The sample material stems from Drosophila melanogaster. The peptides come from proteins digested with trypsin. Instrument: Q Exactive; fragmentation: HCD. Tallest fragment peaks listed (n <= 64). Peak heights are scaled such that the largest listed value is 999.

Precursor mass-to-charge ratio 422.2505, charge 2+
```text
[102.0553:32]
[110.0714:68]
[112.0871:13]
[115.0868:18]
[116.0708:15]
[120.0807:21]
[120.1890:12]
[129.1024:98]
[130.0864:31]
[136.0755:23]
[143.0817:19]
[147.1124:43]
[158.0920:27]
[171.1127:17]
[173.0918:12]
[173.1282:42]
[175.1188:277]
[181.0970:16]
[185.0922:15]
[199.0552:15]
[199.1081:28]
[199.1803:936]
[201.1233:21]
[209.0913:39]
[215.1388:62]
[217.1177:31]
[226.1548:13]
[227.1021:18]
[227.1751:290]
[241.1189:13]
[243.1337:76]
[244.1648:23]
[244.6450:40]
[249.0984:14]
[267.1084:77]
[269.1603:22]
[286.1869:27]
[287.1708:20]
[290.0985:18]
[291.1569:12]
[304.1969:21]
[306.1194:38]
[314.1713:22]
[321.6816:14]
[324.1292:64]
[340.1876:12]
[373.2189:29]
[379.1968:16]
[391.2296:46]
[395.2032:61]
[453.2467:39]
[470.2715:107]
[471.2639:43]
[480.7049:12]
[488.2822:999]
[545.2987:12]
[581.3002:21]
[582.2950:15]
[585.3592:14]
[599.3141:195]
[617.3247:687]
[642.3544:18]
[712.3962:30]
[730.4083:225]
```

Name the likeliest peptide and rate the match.
ILEELAR
Confidence in the match: 0.95

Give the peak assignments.
102.0553 imm E
112.0871 imm R-NH3
158.0920 y1-NH3+
175.1188 y1+
199.1803 a2+
215.1388 internal LE-CO
227.1751 b2+
243.1337 internal LE
244.6450 y4++
314.1713 internal ELA
470.2715 y4-H2O+
488.2822 y4+
599.3141 y5-H2O+
617.3247 y5+
712.3962 y6-H2O+
730.4083 y6+

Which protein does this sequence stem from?
Mitochondrial fission 1 protein (Fis1, B7YZT2), residues 58 to 64.

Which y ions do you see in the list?
y1, y4, y5 and y6.